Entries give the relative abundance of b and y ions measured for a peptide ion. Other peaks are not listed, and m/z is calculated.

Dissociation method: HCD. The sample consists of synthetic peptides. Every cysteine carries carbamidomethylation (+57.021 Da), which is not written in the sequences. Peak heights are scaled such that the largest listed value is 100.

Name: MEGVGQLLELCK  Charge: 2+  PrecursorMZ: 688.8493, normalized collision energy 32
147.1128: 10.0 = y1
261.0904: 64.0 = b2
307.1435: 38.0 = y2
318.1118: 73.0 = b3
417.1802: 7.0 = b4
420.2275: 32.0 = y3
549.2701: 38.0 = y4
662.3542: 40.0 = y5
715.3444: 1.0 = b7
775.4382: 33.0 = y6
903.4968: 9.0 = y7
960.5182: 100.0 = y8
1059.5867: 11.0 = y9
1116.6082: 59.0 = y10
1245.6508: 12.0 = y11

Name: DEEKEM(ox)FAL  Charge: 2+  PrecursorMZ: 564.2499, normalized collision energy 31
132.1019: 74.0 = y1
203.1390: 51.0 = y2
245.0768: 75.0 = b2
350.2074: 5.0 = y3
374.1194: 10.0 = b3
389.6498: 69.0 = b6²⁺
463.1840: 30.0 = b7²⁺
498.7026: 6.0 = b8²⁺
502.2144: 5.0 = b4
631.2570: 17.0 = b5
754.3804: 14.0 = y6
778.2924: 100.0 = b6
883.4230: 22.0 = y7
925.3608: 71.0 = b7
996.3979: 22.0 = b8

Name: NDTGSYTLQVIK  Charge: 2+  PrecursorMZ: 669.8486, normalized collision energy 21
147.1128: 25.0 = y1
230.0771: 89.0 = b2
260.1969: 21.0 = y2
331.1248: 31.0 = b3
359.2653: 17.0 = y3
388.1463: 9.0 = b4
475.1783: 14.0 = b5
487.3239: 19.0 = y4
555.3137: 23.0 = y10²⁺
600.4079: 16.0 = y5
612.8271: 9.0 = y11²⁺
638.2416: 7.0 = b6
701.4556: 40.0 = y6
739.2893: 5.0 = b7
852.3734: 4.0 = b8
864.5189: 45.0 = y7
951.5510: 32.0 = y8
980.4319: 6.0 = b9
1008.5724: 100.0 = y9
1079.5004: 9.0 = b10
1109.6201: 81.0 = y10
1192.5845: 11.0 = b11
1224.6471: 3.0 = y11

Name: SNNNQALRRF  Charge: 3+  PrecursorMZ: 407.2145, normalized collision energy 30
166.0863: 1.0 = y1
202.0822: 18.0 = b2
239.6479: 2.0 = y3²⁺
296.1899: 9.0 = y4²⁺
322.1874: 4.0 = y2
331.7085: 14.0 = y5²⁺
395.7378: 14.0 = y6²⁺
452.7592: 32.0 = y7²⁺
509.7807: 100.0 = y8²⁺
527.7787: 2.0 = b9²⁺
566.8021: 41.0 = y9²⁺
629.2638: 2.0 = b6

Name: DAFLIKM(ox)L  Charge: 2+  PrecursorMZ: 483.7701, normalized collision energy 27
132.1019: 19.0 = y1
187.0713: 43.0 = b2
279.1373: 28.0 = y2
317.2038: 3.0 = y5²⁺
334.1397: 68.0 = b3
390.7380: 29.0 = y6²⁺
407.2323: 56.0 = y3
418.2227: 3.0 = b7²⁺
447.2238: 23.0 = b4
520.3163: 100.0 = y4
560.3079: 11.0 = b5
633.4004: 80.0 = y5
688.4028: 5.0 = b6
780.4688: 47.0 = y6
835.4382: 21.0 = b7

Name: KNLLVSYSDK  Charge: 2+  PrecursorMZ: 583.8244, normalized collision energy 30
147.1128: 31.7 = y1
243.1452: 23.3 = b2
262.1397: 25.0 = y2
349.1718: 33.3 = y3
356.2292: 26.7 = b3
469.3133: 21.7 = b4
512.2351: 21.7 = y4
568.3817: 26.7 = b5
599.2672: 88.3 = y5
655.4138: 6.7 = b6
698.3356: 78.3 = y6
811.4196: 68.3 = y7
818.4771: 5.0 = b7
905.5091: 3.3 = b8
924.5037: 65.0 = y8
1020.5360: 16.7 = b9
1038.5466: 100.0 = y9

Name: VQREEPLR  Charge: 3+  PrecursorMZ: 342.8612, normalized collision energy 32
175.1190: 68.0 = y1
193.1315: 7.0 = y3²⁺
288.2030: 15.0 = y2
384.2354: 3.0 = b3
385.2558: 69.0 = y3
400.2247: 21.0 = y6²⁺
464.2540: 100.0 = y7²⁺
513.2780: 4.0 = b4
514.2984: 10.0 = y4
643.3409: 21.0 = y5

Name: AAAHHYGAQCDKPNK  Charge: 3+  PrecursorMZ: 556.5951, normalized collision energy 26
143.0815: 40.0 = b2
354.6642: 24.0 = b7²⁺
358.2085: 24.0 = y3
390.1828: 25.0 = b8²⁺
454.2121: 100.0 = b9²⁺
488.2365: 33.0 = b5
509.2427: 98.0 = y9²⁺
534.2274: 34.0 = b10²⁺
590.7744: 42.0 = y10²⁺
591.7409: 33.0 = b11²⁺
659.3038: 58.0 = y11²⁺
727.8333: 41.0 = y12²⁺
761.3610: 67.0 = y6
763.3519: 57.0 = y13²⁺
779.3583: 37.0 = b8

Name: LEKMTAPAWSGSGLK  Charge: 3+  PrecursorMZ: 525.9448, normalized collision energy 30
147.1128: 17.0 = y1
243.1339: 9.0 = b2
260.1969: 6.0 = y2
317.2183: 7.0 = y3
367.6952: 3.0 = y7²⁺
386.2071: 8.0 = b7²⁺
404.2504: 8.0 = y4
451.7402: 46.0 = y9²⁺
461.2718: 40.0 = y5
548.3038: 100.0 = y6
603.3171: 8.0 = b5
667.3503: 3.0 = y13²⁺
674.3542: 45.0 = b6
734.3832: 93.0 = y7
771.4069: 3.0 = b7
805.4203: 46.0 = y8
842.4440: 30.0 = b8
902.4730: 25.0 = y9

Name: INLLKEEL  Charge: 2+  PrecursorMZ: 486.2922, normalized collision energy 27
132.1019: 24.0 = y1
228.1343: 91.0 = b2
261.1445: 1.0 = y2
341.2183: 27.0 = b3
372.7287: 3.0 = y6²⁺
390.1871: 3.0 = y3
420.7449: 3.0 = b7²⁺
429.7502: 3.0 = y7²⁺
454.3024: 5.0 = b4
518.2820: 51.0 = y4
631.3661: 70.0 = y5
711.4399: 6.0 = b6
744.4502: 100.0 = y6
840.4825: 24.0 = b7
858.4931: 81.0 = y7

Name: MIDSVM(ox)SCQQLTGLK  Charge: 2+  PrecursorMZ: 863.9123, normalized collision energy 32
147.1128: 27.0 = y1
245.1318: 54.0 = b2
260.1969: 18.0 = y2
317.2183: 43.0 = y3
360.1588: 36.0 = b3
418.2660: 66.0 = y4
447.1908: 25.0 = b4
531.3501: 31.0 = y5
659.4086: 17.0 = y6
787.4672: 22.0 = y7
947.4979: 33.0 = y8
1034.5299: 100.0 = y9
1181.5653: 68.0 = y10
1280.6337: 6.0 = y11
1367.6658: 13.0 = y12
1482.6927: 30.0 = y13

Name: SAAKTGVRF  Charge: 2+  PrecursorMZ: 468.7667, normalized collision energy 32
159.0764: 37.0 = b2
166.0863: 17.0 = y1
230.1135: 4.0 = b3
354.2136: 16.0 = y6²⁺
386.2272: 7.0 = b8²⁺
389.7321: 16.0 = y7²⁺
425.2507: 6.0 = y8²⁺
459.2562: 6.0 = b5
478.2773: 30.0 = y4
579.3250: 100.0 = y5
707.4199: 35.0 = y6
778.4570: 33.0 = y7